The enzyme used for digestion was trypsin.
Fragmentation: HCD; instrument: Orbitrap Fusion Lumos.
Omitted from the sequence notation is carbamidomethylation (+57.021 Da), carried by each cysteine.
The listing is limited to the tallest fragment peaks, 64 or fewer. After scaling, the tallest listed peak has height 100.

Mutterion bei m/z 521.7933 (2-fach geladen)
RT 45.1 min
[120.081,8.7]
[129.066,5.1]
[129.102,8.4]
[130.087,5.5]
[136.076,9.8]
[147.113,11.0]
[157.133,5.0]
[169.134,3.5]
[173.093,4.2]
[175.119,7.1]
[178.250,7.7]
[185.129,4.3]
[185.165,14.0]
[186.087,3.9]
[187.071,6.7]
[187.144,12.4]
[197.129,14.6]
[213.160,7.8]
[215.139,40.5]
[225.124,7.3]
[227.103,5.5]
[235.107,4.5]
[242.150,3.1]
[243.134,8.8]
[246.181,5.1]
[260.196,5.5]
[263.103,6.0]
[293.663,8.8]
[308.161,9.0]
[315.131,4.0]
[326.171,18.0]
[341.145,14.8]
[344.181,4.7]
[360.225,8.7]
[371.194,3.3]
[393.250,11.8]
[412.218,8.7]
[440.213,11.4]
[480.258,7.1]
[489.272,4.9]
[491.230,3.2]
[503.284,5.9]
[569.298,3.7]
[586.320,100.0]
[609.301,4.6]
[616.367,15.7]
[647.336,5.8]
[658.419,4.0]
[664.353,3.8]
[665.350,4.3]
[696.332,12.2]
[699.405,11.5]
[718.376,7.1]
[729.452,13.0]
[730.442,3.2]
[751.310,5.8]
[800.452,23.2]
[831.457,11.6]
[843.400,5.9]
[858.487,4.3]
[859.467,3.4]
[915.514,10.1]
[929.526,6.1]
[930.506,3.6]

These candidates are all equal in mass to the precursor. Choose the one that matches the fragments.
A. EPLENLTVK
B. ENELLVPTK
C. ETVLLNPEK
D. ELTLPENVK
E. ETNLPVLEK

Option D: ELTLPENVK. b and y ions matched: 3 for A, 1 for B, 1 for C, 10 for D and 1 for E.

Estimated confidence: very strong
Peak assignments:
  586.320 y5+
  215.139 a2+
  800.452 y7+
  326.171 b3-H2O+
  341.145 internal PEN
  699.405 y6+
  440.213 internal PENV
  147.113 y1+
  243.134 b2+
  293.663 y5++
  360.225 y3+
  129.102 y1-H2O+
  225.124 b2-H2O+
  130.087 y1-NH3+
  227.103 internal PE
  246.181 y2+
  489.272 y4+
  344.181 b3+
  665.350 b6-H2O+
  569.298 y5-NH3+